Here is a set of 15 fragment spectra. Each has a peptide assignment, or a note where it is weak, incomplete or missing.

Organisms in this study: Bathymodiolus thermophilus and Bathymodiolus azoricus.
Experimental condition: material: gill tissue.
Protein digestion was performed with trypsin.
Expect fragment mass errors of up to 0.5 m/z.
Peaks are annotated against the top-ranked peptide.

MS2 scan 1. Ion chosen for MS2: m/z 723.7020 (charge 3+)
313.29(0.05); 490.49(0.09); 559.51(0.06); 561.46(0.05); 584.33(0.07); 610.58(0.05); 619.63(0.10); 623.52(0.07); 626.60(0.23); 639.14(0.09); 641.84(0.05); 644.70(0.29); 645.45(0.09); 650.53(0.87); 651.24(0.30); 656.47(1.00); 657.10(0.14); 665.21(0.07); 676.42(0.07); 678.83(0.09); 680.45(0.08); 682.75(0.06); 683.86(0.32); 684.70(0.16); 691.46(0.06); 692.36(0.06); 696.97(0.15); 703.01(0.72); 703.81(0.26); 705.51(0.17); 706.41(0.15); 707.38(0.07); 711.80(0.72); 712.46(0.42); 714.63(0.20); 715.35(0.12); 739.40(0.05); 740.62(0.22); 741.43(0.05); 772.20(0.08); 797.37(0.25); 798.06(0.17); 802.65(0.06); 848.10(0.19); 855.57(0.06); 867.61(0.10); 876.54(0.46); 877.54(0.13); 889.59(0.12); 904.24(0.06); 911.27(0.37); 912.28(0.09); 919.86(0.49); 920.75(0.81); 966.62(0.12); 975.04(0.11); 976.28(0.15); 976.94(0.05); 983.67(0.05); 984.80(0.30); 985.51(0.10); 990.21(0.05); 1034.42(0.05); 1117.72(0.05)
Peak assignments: 739.40 [y6], 626.60 [y11++], 683.86 [y12++], 740.62 [y13++], 797.37 [y14++], 848.10 [y15++], 876.54 [y16++], 919.86 [y17++], 656.47 [y18+++], 1034.42 [y19++], 584.33 [y5-H2O], 975.04 [y18-H2O++], 313.29 [b3-H2O], 867.61 [y7 or y16-H2O++]
First choice: TTQSGTNLN(deam)SAIIQHENALR
Certainty: medium
Other possibilities: TTQSGTNLNSAIIQHEN(deam)ALR [very low]; TTQSGTNLNSAIIQ(deam)HENALR [very low]; TTQSGTN(deam)LNSAIIQHENALR [very low]
Too few site-determining ions to place the modification firmly.

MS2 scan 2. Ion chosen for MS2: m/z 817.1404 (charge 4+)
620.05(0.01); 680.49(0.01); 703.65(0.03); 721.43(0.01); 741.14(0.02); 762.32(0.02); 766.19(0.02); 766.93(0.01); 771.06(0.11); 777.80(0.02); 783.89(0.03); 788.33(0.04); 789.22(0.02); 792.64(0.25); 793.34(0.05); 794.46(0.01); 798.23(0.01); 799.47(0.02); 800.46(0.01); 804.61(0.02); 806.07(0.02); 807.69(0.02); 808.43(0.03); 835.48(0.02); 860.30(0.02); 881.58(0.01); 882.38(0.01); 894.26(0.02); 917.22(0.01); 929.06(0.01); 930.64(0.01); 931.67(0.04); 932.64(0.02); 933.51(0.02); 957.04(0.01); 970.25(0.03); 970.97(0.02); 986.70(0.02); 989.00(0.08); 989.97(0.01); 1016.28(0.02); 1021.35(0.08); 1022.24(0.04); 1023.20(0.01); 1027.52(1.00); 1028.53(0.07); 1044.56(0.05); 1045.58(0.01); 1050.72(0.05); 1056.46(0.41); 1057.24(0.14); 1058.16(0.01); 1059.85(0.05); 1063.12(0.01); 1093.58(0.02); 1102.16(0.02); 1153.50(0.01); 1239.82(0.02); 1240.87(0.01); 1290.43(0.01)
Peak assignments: 783.89 [y20+++], 1239.82 [y21++], 989.00 [y26+++], 1027.52 [y27+++], 1056.46 [y28+++], 788.33 [b8], 762.32 [b14++], 1021.35 [y27-H2O+++], 789.22 [b8 iso1]
First choice: VSN(deam)GDNTVEYTIDNDKFNIDKDTGVVTYK
Certainty: medium
Other possibilities: VSNGDN(deam)TVEYTIDNDKFNIDKDTGVVTYK [very low]
Too few site-determining ions to place the modification firmly.

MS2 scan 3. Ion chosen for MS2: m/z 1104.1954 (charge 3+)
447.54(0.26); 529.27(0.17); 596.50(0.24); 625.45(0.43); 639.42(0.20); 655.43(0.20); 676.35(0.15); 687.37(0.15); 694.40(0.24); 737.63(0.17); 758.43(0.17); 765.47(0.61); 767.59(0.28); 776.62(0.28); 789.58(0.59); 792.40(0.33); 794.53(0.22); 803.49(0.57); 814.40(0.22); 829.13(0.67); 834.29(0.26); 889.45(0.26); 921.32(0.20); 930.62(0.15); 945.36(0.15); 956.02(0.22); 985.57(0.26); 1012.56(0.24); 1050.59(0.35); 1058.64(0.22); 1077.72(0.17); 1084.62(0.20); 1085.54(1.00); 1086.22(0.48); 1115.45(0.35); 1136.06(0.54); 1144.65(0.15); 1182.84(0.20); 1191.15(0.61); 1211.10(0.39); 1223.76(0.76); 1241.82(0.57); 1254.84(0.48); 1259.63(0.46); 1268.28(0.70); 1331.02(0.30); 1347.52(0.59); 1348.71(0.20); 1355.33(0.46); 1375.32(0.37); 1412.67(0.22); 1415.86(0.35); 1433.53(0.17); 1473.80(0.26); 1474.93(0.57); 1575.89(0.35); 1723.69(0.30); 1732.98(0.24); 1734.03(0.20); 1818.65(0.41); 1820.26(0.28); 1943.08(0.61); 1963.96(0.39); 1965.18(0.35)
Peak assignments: 776.62 [y8], 889.45 [y9], 625.45 [y12++], 1433.53 [y14], 789.58 [y16++], 1191.15 [y25++], 1241.82 [y26++], 1355.33 [y28++], 1058.64 [b11], 1268.28 [b26++], 1375.32 [b28++], 758.43 [y8-H2O], 985.57 [y10-H2O], 1084.62 [y11-H2O], 1473.80 [y15-NH3], 930.62 [b9 or b20-H2O++]
First choice: VITTGEN(deam)ITGASSGIDSESGSPM(ox)VNITLDSAGGR
Certainty: low
Other possibilities: VITTGENITGASSGIDSESGSPM(ox)VNITLDSAGGR selected as M+1 [very low]; VITTGENITGASSGIDSESGSPM(ox)VN(deam)ITLDSAGGR [very low]

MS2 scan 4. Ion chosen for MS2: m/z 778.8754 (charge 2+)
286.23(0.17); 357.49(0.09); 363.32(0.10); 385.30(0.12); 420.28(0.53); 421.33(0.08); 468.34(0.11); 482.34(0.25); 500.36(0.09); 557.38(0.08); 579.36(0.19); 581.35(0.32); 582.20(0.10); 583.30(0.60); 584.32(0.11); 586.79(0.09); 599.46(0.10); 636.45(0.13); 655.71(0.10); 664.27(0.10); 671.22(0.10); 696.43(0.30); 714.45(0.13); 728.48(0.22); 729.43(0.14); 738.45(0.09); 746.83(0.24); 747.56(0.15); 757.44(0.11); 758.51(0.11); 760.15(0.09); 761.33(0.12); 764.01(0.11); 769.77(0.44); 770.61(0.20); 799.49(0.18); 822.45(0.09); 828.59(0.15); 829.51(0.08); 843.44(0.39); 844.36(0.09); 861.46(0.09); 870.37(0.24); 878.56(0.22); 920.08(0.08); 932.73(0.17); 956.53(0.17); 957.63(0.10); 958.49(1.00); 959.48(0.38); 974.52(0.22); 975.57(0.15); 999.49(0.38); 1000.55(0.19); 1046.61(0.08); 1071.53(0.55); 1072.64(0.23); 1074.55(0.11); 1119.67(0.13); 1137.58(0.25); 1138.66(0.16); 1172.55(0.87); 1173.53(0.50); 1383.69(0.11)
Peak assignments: 482.34 [y4], 581.35 [y5], 728.48 [y6], 799.49 [y7], 870.37 [y8], 999.49 [y9], 500.36 [y9++], 557.38 [b5], 757.44 [b7], 828.59 [b8], 1074.55 [b10], 958.49 [b9-NH3], 1172.55 [b11-NH3], 769.77 [parent-H2O++], 582.20 [y5 iso1], 829.51 [b8 iso1], 959.48 [b9-NH3 iso1], 1000.55 [y9 iso1], 1173.53 [b11-NH3 iso1]
First choice: VEQSLEAAFVDYGK selected as M+1
Certainty: fairly high
Elemental formula: C70H106N16O24 | Calculated monoisotopic mass: 1554.7566 Da | Order not fixed by the main ion series: V1-L5, D11-K14

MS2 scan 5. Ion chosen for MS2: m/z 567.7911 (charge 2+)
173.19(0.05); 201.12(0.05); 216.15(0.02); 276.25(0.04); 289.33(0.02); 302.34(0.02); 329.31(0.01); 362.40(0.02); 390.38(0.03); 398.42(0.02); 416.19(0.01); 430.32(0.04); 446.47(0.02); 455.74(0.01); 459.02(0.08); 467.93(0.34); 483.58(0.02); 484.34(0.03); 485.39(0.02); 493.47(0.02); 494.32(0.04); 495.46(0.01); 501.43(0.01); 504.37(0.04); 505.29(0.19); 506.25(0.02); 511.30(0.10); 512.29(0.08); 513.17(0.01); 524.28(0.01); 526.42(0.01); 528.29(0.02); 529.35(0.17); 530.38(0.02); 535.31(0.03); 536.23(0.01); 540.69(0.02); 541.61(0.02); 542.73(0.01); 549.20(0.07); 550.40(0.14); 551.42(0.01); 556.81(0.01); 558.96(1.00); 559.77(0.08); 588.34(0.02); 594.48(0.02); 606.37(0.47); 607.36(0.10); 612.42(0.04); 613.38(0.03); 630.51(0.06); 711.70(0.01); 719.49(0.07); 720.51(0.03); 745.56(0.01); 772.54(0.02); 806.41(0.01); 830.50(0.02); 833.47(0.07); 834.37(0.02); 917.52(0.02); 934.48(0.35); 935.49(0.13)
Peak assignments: 276.25 [y2], 390.38 [y3], 505.29 [y4], 606.37 [y5], 719.49 [y6], 833.47 [y7], 934.48 [y8], 467.93 [y8++], 201.12 [b2], 529.35 [b5], 630.51 [b6], 917.52 [y8-NH3], 511.30 [b5-H2O], 612.42 [b6-H2O], 173.19 [a2], 558.96 [parent-H2O++], 506.25 [y4 iso1], 530.38 [b5 iso1], 607.36 [y5 iso1], 720.51 [y6 iso1], 834.37 [y7 iso1], 935.49 [y8 iso1]
First choice: TVTNLTN(deam)NTR
Certainty: fairly high
Other possibilities: TVTNLTNN(deam)TR [very low]
Too few site-determining ions to place the modification firmly.
Elemental formula: C45H79N15O19 | Calculated monoisotopic mass: 1133.5677 Da | Order not fixed by the main ion series: T1-V2, T9-R10

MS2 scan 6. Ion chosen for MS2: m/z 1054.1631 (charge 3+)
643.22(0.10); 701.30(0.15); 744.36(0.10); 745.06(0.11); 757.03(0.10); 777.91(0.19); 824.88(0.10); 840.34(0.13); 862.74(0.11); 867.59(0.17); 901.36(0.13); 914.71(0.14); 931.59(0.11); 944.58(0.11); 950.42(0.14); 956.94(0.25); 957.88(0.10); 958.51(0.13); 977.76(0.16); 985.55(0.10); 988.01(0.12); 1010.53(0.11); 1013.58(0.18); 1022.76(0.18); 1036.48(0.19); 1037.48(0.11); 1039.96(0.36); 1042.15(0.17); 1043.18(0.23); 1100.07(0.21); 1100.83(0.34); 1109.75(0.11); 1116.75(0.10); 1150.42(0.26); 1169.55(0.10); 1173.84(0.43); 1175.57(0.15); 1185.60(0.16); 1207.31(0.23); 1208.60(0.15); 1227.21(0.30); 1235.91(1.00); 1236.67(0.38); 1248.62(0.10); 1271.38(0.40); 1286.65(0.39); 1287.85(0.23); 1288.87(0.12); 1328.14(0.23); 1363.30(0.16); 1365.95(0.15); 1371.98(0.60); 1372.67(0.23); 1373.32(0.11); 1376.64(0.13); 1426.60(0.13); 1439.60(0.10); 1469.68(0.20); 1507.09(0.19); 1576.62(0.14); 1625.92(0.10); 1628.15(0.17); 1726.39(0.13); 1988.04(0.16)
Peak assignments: 931.59 [y8], 1116.75 [y10], 1173.84 [y11], 1286.65 [y12], 757.03 [y14++], 956.94 [y18++], 1043.18 [y20++], 1100.07 [y21++], 1207.31 [y23++], 1235.91 [y24++], 1271.38 [y25++], 1328.14 [y26++], 1371.98 [y27++], 1022.76 [b22++], 1507.09 [b31++], 1013.58 [b22-H2O++], 1469.68 [b30-H2O++], 1287.85 [y12 iso1]
First choice: SGSSVSNAGDVNGDGLDDLIIGANYASDYKGK selected as M+1
Certainty: medium
Other possibilities: SGSSVSNAGDVN(deam)GDGLDDLIIGANYASDYKGK [very low]
The extra dalton could be deamidation or an isotope peak.

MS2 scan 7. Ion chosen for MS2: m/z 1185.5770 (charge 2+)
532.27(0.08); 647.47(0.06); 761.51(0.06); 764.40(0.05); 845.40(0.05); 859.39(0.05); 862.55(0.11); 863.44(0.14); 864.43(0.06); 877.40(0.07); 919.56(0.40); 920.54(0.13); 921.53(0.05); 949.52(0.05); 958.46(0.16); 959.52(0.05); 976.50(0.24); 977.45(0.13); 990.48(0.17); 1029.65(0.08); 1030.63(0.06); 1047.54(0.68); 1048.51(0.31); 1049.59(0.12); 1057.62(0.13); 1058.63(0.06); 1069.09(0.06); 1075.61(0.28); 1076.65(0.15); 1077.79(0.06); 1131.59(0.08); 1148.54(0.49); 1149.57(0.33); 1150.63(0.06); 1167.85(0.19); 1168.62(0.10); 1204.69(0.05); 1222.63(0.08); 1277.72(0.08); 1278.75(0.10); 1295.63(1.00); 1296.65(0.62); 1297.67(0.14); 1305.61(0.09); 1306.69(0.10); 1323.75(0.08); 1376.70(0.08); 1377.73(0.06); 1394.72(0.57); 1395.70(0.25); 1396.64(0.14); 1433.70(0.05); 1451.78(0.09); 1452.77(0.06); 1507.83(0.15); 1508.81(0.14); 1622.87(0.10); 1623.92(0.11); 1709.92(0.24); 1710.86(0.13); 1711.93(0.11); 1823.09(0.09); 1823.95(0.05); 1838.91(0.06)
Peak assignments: 532.27 [y5], 647.47 [y6], 761.51 [y7], 862.55 [y8], 919.56 [y9], 990.48 [y10], 1047.54 [y11], 1148.54 [y12], 1295.63 [y13], 1394.72 [y14], 1507.83 [y15], 1622.87 [y16], 1709.92 [y17], 1823.09 [y18], 863.44 [b8], 976.50 [b9], 1075.61 [b10], 1222.63 [b11], 1323.75 [b12], 1451.78 [b14], 1508.81 [b15], 1838.91 [b18], 1029.65 [y11-H2O], 1131.59 [y12-NH3], 1277.72 [y13-H2O], 1376.70 [y14-H2O], 958.46 [b9-H2O], 1057.62 [b10-H2O], 1204.69 [b11-H2O], 1305.61 [b12-H2O], 1306.69 [b12-NH3], 1433.70 [b14-H2O], 864.43 [b8 iso1], 920.54 [y9 iso1], 977.45 [b9 iso1], 1030.63 [y11-H2O iso1], 1048.51 [y11 iso1], 1076.65 [b10 iso1], 1149.57 [y12 iso1], 1296.65 [y13 iso1], 1395.70 [y14 iso1], 1452.77 [b14 iso1], 1623.92 [y16 iso1], 1710.86 [y17 iso1], 1823.95 [y18 iso1]
First choice: VN(deam)GFELSDIVFTGAGTNDANISK
Certainty: fairly high
Elemental formula: C103H160N26O38 | Calculated monoisotopic mass: 2369.1387 Da | Order not fixed by the main ion series: V1-E5, A19-K23

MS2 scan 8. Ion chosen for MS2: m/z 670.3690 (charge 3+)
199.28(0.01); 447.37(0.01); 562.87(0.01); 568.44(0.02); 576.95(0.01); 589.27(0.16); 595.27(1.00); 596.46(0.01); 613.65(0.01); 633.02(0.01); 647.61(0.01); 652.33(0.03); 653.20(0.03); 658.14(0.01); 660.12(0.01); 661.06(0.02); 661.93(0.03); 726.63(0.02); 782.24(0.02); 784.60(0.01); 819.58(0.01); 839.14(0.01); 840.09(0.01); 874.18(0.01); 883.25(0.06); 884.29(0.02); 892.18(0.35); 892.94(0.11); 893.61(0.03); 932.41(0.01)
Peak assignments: 892.18 [y16++], 595.27 [y16+++], 589.27 [y16-H2O+++], 661.06 [b12-H2O++]
First choice: LIPANHIDHITISHN(deam)GKK
Certainty: medium

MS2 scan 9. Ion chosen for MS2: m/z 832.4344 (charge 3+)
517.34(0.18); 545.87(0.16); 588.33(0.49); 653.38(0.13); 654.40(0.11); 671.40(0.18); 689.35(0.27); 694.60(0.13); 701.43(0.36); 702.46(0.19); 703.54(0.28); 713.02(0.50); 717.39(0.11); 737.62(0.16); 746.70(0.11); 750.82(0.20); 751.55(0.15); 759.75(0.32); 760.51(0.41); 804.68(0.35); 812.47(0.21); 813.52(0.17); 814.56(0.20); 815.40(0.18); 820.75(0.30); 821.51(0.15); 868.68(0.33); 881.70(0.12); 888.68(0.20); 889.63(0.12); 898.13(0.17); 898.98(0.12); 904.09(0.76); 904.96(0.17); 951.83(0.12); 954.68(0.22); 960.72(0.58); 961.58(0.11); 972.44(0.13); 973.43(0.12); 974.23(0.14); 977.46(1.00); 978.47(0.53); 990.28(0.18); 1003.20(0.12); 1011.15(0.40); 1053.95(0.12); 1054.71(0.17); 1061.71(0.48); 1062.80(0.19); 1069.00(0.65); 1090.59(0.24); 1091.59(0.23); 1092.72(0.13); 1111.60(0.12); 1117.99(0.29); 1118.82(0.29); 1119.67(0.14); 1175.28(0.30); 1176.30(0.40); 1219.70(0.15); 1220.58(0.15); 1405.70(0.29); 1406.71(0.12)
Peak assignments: 517.34 [y4], 588.33 [y5], 701.43 [y6], 977.46 [y8], 1090.59 [y9], 545.87 [y9++], 804.68 [y14++], 868.68 [y15++], 904.09 [y16++], 960.72 [y17++], 1011.15 [y18++], 1061.71 [y19++], 689.35 [b6], 1219.70 [b11], 1405.70 [b13], 703.54 [b13++], 759.75 [b14++], 898.13 [b16++], 954.68 [b17++], 990.28 [b18++], 1053.95 [b19++], 1175.28 [b21++], 812.47 [y7-H2O], 671.40 [b6-H2O], 1117.99 [b20++ or y20++], 702.46 [y6 iso1], 978.47 [y8 iso1], 1406.71 [b13 iso1]
First choice: MELTTIAKPYAN(deam)AIFEIAQQNK
Certainty: fairly high
Elemental formula: C112H179N27O35S | Calculated monoisotopic mass: 2494.2778 Da | Order not fixed by the main ion series: M1-L3, P9-A11, N12-A13, F15-E16, Q20-N21

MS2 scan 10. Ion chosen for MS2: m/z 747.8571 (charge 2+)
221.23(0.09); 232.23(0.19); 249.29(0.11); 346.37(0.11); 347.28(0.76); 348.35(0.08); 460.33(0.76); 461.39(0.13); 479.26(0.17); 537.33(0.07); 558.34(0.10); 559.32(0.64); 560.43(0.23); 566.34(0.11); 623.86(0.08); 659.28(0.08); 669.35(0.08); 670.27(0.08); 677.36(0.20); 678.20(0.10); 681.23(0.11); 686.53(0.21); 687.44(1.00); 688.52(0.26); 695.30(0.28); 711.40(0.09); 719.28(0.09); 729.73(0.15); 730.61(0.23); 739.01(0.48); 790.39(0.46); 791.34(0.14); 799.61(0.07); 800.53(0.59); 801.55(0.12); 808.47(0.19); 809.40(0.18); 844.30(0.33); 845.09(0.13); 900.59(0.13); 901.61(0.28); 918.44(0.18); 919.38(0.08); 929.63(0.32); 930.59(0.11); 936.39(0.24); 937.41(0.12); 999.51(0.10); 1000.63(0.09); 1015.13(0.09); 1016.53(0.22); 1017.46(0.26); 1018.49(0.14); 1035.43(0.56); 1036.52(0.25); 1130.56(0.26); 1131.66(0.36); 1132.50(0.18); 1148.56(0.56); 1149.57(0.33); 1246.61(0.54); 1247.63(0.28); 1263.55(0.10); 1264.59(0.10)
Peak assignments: 232.23 [y2], 347.28 [y3], 460.33 [y4], 559.32 [y5], 687.44 [y6], 800.53 [y7], 929.63 [y8], 1016.53 [y9], 1131.66 [y10], 1246.61 [y11], 623.86 [y11++], 249.29 [b2], 479.26 [b4], 695.30 [b6], 808.47 [b7], 936.39 [b8], 1035.43 [b9], 1148.56 [b10], 1263.55 [b11], 669.35 [y6-H2O], 999.51 [y9-NH3], 677.36 [b6-H2O], 790.39 [b7-H2O], 918.44 [b8-H2O], 1017.46 [b9-H2O], 1130.56 [b10-H2O], 221.23 [a2], 566.34 [b5 or y10++], 739.01 [parent-H2O++], 461.39 [y4 iso1], 560.43 [y5 iso1], 678.20 [b6-H2O iso1], 688.52 [y6 iso1], 791.34 [b7-H2O iso1], 801.55 [y7 iso1], 930.59 [y8 iso1], 937.41 [b8 iso1], 1036.52 [b9 iso1], 1132.50 [y10 iso1], 1149.57 [b10 iso1], 1247.63 [y11 iso1], 1264.59 [b11 iso1]
First choice: TFDDSEIQVLN(deam)GR
Certainty: high
Elemental formula: C63H99N17O25 | Calculated monoisotopic mass: 1493.6998 Da | Order not fixed by the main ion series: T1-F2, G12-R13

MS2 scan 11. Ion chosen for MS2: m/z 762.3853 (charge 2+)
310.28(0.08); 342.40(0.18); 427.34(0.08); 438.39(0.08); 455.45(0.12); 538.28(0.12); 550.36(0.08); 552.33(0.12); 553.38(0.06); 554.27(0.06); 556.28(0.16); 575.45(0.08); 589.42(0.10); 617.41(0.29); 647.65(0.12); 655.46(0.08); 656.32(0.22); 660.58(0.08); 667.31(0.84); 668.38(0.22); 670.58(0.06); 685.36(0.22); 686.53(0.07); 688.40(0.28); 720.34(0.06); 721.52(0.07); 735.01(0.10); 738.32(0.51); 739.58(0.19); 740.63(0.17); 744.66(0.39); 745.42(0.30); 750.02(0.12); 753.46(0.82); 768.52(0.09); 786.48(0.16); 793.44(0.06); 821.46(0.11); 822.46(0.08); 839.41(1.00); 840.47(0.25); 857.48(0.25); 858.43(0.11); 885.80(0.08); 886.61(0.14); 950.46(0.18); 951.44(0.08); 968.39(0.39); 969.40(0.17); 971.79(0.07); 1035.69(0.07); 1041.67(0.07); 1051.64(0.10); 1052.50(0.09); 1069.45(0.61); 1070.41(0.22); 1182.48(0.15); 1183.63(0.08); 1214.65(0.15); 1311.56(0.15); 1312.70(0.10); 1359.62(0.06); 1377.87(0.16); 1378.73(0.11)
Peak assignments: 310.28 [y2], 667.31 [y5], 738.32 [y6], 839.41 [y7], 968.39 [y8], 1069.45 [y9], 1182.48 [y10], 1311.56 [y11], 656.32 [y11++], 556.28 [b5], 685.36 [b6], 786.48 [b7], 857.48 [b8], 1214.65 [b11], 720.34 [y6-H2O], 950.46 [y8-H2O], 538.28 [b5-H2O], 1359.62 [b12-H2O], 427.34 [a4], 753.46 [parent-H2O++], 668.38 [y5 iso1], 686.53 [b6 iso1], 840.47 [y7 iso1], 858.43 [b8 iso1], 969.40 [y8 iso1], 1070.41 [y9 iso1], 1183.63 [y10 iso1], 1312.70 [y11 iso1]
First choice: LVELTETANN(deam)QYK
Certainty: low
Other possibilities: LVELTETANNQ(deam)YK [very low]; LVELTETAN(deam)NQYK [very low]
Too few site-determining ions to place the modification firmly.

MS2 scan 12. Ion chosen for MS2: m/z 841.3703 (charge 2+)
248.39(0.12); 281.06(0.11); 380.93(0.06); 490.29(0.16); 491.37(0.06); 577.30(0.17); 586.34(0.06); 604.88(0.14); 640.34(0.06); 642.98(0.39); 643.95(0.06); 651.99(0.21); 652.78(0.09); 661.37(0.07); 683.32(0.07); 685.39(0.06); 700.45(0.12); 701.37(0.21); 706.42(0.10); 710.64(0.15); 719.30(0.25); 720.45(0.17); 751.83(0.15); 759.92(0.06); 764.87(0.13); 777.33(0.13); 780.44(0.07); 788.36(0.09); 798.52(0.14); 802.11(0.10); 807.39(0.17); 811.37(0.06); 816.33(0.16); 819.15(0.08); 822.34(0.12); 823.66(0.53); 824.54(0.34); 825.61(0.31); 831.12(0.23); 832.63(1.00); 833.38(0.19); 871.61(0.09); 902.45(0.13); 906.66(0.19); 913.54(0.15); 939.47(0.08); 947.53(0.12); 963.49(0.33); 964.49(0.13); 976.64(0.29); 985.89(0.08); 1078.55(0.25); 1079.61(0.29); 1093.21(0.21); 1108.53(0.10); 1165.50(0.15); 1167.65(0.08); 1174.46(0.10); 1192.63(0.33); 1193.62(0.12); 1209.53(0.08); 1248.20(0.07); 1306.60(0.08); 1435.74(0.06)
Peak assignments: 490.29 [y4], 706.42 [y6], 963.49 [y9], 1078.55 [y10], 1165.50 [y11], 651.99 [y12++], 759.92 [y14++], 719.30 [b6], 1192.63 [b11], 1306.60 [b12], 642.98 [y12-H2O++], 700.45 [y13-H2O++], 586.34 [b5-H2O], 701.37 [b6-H2O], 1174.46 [b11-H2O], 832.63 [parent-H2O++], 491.37 [y4 iso1], 964.49 [y9 iso1], 1193.62 [b11 iso1]
First choice: YTDHSN(deam)GTVTDNQTK
Certainty: high
Elemental formula: C68H104N20O30 | Calculated monoisotopic mass: 1680.7227 Da | Order not fixed by the main ion series: T2-D3, G7-V9, T10-D11, Q13-K15

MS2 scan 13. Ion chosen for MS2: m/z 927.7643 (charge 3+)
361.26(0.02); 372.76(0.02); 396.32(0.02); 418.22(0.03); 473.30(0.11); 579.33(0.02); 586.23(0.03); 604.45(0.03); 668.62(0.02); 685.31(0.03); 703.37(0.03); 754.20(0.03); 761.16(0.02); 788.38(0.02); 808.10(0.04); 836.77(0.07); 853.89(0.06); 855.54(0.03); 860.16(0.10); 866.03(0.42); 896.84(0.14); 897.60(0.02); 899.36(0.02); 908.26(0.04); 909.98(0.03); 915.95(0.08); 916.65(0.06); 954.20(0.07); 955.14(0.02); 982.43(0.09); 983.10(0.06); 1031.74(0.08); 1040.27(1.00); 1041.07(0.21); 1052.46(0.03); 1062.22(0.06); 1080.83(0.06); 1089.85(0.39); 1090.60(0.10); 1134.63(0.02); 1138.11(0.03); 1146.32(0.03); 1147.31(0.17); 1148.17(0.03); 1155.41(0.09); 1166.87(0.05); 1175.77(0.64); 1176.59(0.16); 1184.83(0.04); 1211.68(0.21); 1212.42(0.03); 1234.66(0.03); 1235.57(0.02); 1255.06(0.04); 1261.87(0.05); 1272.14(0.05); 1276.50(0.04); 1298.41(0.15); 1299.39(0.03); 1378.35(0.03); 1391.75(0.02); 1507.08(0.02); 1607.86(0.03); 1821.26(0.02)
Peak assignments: 473.30 [y4], 1052.46 [y10], 1391.75 [y13], 754.20 [y14++], 896.84 [y17++], 954.20 [y18++], 982.43 [y19++], 1040.27 [y20++], 1089.85 [y21++], 1147.31 [y22++], 1175.77 [y23++], 1298.41 [y26++], 361.26 [b4], 604.45 [b7], 703.37 [b8], 1062.22 [b22++], 1155.41 [b24++], 1138.11 [y22-H2O++], 586.23 [b7-H2O], 685.31 [b8-H2O]
First choice: SVSSAGDVN(deam)GDGLDDLIIGAHQADPDNK
Certainty: medium
Other possibilities: SVSSAGDVNGDGLDDLIIGAHQ(deam)ADPDNK [very low]
Too few site-determining ions to place the modification firmly.

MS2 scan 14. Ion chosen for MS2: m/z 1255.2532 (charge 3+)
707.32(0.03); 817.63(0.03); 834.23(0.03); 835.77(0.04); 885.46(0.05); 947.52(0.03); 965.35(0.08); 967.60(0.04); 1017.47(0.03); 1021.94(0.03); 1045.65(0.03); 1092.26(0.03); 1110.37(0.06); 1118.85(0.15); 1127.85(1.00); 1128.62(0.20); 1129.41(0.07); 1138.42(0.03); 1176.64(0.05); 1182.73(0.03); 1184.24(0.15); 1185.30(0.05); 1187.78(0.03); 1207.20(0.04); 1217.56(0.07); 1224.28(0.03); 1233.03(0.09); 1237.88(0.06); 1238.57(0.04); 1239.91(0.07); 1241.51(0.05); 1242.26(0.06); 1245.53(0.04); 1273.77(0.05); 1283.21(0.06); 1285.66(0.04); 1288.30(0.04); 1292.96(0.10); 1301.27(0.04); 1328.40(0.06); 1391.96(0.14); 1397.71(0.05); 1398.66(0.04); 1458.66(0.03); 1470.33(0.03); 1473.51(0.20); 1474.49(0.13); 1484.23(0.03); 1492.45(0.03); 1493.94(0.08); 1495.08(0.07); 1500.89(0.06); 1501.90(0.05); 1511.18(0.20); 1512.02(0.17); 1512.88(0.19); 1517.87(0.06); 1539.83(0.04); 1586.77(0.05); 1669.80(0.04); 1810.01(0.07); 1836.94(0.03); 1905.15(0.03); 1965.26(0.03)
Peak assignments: 1110.37 [y11], 1473.51 [y14], 1669.80 [y16], 1021.94 [y20++], 1127.85 [y22++], 1184.24 [y23++], 1397.71 [b12], 1118.85 [y22-NH3++ or y22-H2O++], 1398.66 [b12 iso1], 1474.49 [y14 iso1]
First choice: YSVENNLYQATNIPNNTGTPVQ(deam)YAGSTTGPGYNEK
Certainty: low
Other possibilities: YSVENNLYQATNIPNNTGTPVQYAGSTTGPGYN(deam)EK [very low]; YSVENNLYQATNIPNN(deam)TGTPVQYAGSTTGPGYNEK [very low]; YSVENNLYQATNIPN(deam)NTGTPVQYAGSTTGPGYNEK [very low]
Too few site-determining ions to place the modification firmly.

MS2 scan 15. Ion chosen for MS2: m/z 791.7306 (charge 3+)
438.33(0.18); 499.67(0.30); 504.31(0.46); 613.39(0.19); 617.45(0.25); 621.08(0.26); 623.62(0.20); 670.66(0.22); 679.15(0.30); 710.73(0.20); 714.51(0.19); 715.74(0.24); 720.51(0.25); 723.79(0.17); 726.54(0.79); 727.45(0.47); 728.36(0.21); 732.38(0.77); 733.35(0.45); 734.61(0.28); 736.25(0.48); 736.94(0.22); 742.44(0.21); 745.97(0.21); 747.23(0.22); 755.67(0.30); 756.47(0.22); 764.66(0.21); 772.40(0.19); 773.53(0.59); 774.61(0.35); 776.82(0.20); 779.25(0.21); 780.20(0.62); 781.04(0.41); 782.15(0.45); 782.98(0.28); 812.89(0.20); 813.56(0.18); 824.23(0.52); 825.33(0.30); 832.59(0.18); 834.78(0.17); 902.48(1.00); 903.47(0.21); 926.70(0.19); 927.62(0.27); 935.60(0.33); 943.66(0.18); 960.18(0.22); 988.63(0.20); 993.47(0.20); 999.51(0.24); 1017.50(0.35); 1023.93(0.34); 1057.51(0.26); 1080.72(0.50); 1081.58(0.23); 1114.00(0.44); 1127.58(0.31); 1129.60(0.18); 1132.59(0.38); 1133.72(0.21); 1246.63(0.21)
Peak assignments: 504.31 [y4], 617.45 [y5], 732.38 [y6], 902.48 [y8], 1017.50 [y9], 1132.59 [y10], 1246.63 [y11], 723.79 [y13++], 824.23 [y15++], 960.18 [y18++], 613.39 [b6], 726.54 [b7], 813.56 [b8], 927.62 [b9], 1127.58 [b11], 679.15 [b13++], 736.25 [b14++], 935.60 [b18++], 993.47 [b19++], 1057.51 [b20++], 1114.00 [b21++], 999.51 [y9-H2O], 926.70 [b18-H2O++], 727.45 [b7 iso1], 733.35 [y6 iso1], 903.47 [y8 iso1], 1133.72 [y10 iso1]
First choice: KVLNSAISNAENN(deam)DGLDIDELK
Certainty: fairly high
Other possibilities: KVLNSAISNAEN(deam)NDGLDIDELK [very low]
Too few site-determining ions to place the modification firmly.
Elemental formula: C99H165N27O40 | Calculated monoisotopic mass: 2372.1707 Da | Order not fixed by the main ion series: K1-N4, S5-A6, A10-E11, G15-L16